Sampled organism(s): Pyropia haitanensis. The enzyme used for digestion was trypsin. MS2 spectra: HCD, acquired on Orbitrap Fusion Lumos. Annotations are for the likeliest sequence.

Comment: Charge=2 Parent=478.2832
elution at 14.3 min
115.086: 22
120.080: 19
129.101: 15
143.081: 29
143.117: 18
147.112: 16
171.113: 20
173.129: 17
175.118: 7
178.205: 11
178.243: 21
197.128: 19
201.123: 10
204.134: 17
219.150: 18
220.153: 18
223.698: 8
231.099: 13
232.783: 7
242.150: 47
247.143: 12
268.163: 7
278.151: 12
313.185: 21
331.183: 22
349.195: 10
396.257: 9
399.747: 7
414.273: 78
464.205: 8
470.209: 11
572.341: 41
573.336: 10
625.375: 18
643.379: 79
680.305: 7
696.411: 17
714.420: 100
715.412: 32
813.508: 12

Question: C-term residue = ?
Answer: Lysine, K.

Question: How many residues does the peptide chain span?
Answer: 11 residues in total.

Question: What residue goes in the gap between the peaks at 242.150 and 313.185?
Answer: Spacing 71.035 -> alanine (A), residue mass 71.037.

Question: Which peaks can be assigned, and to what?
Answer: 147.112 = y1 +K; 204.134 = y2 +G; 414.273 = y4 +PL; 572.341 = y6 +GT; 643.379 = y7 +A; 714.420 = y8 +A; 143.081 = b2 +AA; 242.150 = b3 +V; 313.185 = b4 +A; 129.101 = y1-H2O; 625.375 = y7-H2O; 696.411 = y8-H2O; 349.195 = y8-NH3^2; 115.086 = a2; 143.117 = int(AV-CO); 171.113 = int(AV)

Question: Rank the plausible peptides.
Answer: AAVAAGTPLGK
Est. probability: 99%
Other candidates: none

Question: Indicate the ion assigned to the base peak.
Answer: Ion y8 is the peak at m/z 714.420: the last 8 residues (AAGTPLGK), charge 1+.